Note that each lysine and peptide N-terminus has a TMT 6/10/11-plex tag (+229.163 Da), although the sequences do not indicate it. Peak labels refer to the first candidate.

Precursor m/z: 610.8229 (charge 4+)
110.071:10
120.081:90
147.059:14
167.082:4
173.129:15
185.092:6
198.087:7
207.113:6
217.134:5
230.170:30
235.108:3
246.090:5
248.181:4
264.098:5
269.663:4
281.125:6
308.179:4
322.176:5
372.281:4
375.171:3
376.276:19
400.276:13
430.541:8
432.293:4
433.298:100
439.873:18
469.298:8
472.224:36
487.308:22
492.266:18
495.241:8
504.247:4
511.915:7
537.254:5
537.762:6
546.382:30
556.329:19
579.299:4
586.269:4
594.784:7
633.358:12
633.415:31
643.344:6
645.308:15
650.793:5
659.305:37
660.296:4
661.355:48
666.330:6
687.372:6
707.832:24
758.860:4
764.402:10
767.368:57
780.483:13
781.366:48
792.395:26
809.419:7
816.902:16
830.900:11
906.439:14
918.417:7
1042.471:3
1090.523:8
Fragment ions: 110.071 = H immonium, 120.081 = F immonium, 207.113 = int FS-CO, 230.170 = cleaved tag, 235.108 = int FS, 376.276 = y1, 433.298 = y2, 439.873 = b9³⁺, 472.224 = b10³⁺, 492.266 = b2, 537.762 = b7²⁺, 546.382 = y3, 579.299 = b3, 586.269 = b8-NH3²⁺, 594.784 = b8²⁺, 633.415 = y4, 650.793 = b9-NH3²⁺, 659.305 = b9²⁺, 666.330 = b4, 707.832 = b10²⁺, 780.483 = y5, 781.366 = b11²⁺, 830.900 = b12²⁺, 918.417 = b6
Hits:
1. FDSSHDRNEPFVFSLGK | 0.99
Modifications: only the fixed ones; Chemical formula: C105[13C]8H168N26[15N]2O32; Precursor mass error: +1.5 ppm; Backbone bonds with an ion: 14 of 16; Protein: Peptidyl-prolyl cis-trans isomerase FKBP5 (FKBP5, Q13451); Protein's organism: Homo sapiens; Observed mass: 2439.262 Da; Order not fixed by the main ion series: F1-D2, H5-D6

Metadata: Sample source (organism): Homo sapiens. The sample: strain: HUDEP2; material: cells; mixed conditions: wild type and HBB knockout. The proteins were cleaved with trypsin. The fragmentation method was HCD, and the measurements were made on LTQ Orbitrap.